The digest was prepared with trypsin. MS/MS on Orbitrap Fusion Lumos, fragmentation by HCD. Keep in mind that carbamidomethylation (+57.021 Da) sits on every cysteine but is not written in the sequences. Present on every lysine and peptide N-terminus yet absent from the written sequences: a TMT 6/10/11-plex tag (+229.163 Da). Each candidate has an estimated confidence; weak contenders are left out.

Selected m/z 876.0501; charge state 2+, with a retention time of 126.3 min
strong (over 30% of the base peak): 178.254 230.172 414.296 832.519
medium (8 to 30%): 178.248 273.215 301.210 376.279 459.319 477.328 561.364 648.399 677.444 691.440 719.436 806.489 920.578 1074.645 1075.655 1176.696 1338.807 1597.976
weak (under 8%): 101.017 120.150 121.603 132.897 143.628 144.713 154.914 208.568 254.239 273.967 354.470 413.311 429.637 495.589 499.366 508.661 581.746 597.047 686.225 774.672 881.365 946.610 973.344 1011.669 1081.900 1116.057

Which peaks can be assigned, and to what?
376.279 y1 +K; 477.328 y2 +T; 677.444 y4 +TV; 806.489 y5 +E; 301.210 b1 +A; 414.296 b2 +L; 561.364 b3 +F; 648.399 b4 +S; 719.436 b5 +A; 832.519 b6 +L; 1074.645 b8 +LE; 459.319 y2-H2O; 273.215 a1; 691.440 a5; 230.172 whole tag; 1075.655 b8+i

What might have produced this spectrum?
ALFSALLETVTK
Estimated confidence: 0.99

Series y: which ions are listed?
y1, y2, y4 and y5.

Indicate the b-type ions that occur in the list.
b1, b2, b3, b4, b5, b6 and b8.

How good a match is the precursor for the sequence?
A theoretical m/z of 876.0396 puts the error at +12.0 ppm.